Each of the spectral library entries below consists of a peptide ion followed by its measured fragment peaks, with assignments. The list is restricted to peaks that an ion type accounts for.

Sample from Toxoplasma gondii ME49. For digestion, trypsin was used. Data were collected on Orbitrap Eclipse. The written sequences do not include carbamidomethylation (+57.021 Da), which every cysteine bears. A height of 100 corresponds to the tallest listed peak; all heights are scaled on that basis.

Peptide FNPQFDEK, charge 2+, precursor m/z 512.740
84.04 10 Imm-E-H2O
84.08 15 Imm-K-NH3
102.05 8 Imm-E
120.08 100 Imm-F
129.10 18 y1-H2O
147.11 8 y1
226.12 19 internal PQ
234.12 6 a2
245.09 16 b2-NH3
258.14 9 y2-H2O
262.12 18 b2
276.15 15 y2
373.19 6 internal PQF
382.18 21 y6++
391.18 8 y3
488.21 16 internal PQFD
538.25 24 y4
617.26 10 internal PQFDE
763.36 87 y6
Match probability: 99%

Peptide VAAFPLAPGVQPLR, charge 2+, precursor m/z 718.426
120.08 11 Imm-F
171.11 15 b2
175.12 6 y1
183.15 7 internal PL-CO
211.14 8 internal PL
219.11 7 internal AF
242.15 31 b3
282.18 10 internal PLA
524.32 9 y10++
669.41 4 y6
766.46 61 y7
837.49 14 y8
950.57 12 y9
1047.63 100 y10
Match probability: 99%

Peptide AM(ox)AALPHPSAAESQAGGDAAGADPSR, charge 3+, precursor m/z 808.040
216.10 8 internal SQ
219.08 21 b2
290.12 24 b3
359.20 90 y3
361.15 15 b4
474.23 13 b5
582.28 8 b12++
602.29 50 y6
673.33 44 y7
689.82 8 b14++
690.32 11 b14++ 13C
708.35 7 b7
725.35 9 b15++
744.36 36 y8
859.39 17 y9
916.41 29 y10
973.43 100 y11
974.94 13 b22++
1034.51 11 b11
1044.47 67 y12
1067.00 7 y23++
1102.52 19 y24++
1163.55 21 b12
1232.57 11 b13-H2O
1250.59 11 b13
1259.55 10 y14
1378.64 9 b14
1714.76 10 y19
Match probability: 99%

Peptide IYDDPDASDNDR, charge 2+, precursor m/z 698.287
136.08 35 Imm-Y
175.12 12 y1
213.09 5 internal DP
249.16 39 a2
277.16 14 b2
279.10 5 internal YD
328.11 5 internal DDP
392.18 5 b3
394.12 11 internal YDD
404.19 13 y3
445.19 5 y8++
519.22 4 y4
606.25 8 y5
677.29 32 y6
792.32 13 y7
889.37 100 y8
1004.39 17 y9
1119.42 38 y10
1282.49 15 y11
Match probability: 99%